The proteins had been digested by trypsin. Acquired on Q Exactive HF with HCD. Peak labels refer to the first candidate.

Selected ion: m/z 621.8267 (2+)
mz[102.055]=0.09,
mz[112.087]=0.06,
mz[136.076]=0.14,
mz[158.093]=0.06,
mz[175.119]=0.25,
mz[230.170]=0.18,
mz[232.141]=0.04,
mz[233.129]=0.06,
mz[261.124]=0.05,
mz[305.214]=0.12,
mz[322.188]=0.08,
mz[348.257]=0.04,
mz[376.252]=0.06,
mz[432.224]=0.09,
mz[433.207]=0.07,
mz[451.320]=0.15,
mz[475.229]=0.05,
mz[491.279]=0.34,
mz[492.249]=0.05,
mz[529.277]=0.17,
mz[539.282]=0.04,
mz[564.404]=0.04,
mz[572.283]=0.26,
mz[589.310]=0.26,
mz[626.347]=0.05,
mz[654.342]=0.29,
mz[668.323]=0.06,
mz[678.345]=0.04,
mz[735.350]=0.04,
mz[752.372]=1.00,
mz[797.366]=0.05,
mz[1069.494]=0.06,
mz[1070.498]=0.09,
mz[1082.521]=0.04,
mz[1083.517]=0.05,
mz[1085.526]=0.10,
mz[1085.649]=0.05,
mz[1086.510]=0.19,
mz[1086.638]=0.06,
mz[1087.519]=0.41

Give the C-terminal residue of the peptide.
R = arginine.

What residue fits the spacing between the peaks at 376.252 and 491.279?
Delta = 115.027; match: aspartate (D) (residue mass 115.027).

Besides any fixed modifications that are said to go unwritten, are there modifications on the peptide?
Yes, it carries a TMTpro tag on the N-terminus.

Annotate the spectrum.
175.119 is y1; 232.141 is y2; 589.310 is y5; 752.372 is y6; 376.252 is b1; 491.279 is b2; 654.342 is b3; 158.093 is y1-17; 475.229 is y4-17; 572.283 is y5-17; 735.350 is y6-17; 348.257 is a1; 626.347 is a3; 233.129 is int YP-28; 261.124 is int YP; 112.087 is imm. R-17; 136.076 is imm. Y; 305.214 is intact tag

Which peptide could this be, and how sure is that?
1. [TMTpro]-ADYPPYGR [near certain, 99%]

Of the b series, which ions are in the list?
b1, b2 and b3.

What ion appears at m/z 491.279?
m/z 491.279, ion b2, the first 2 residues (AD), charge 1+.

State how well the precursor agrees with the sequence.
theoretical_mz=621.8255; error=+1.9 ppm.

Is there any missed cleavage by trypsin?
Count: 0.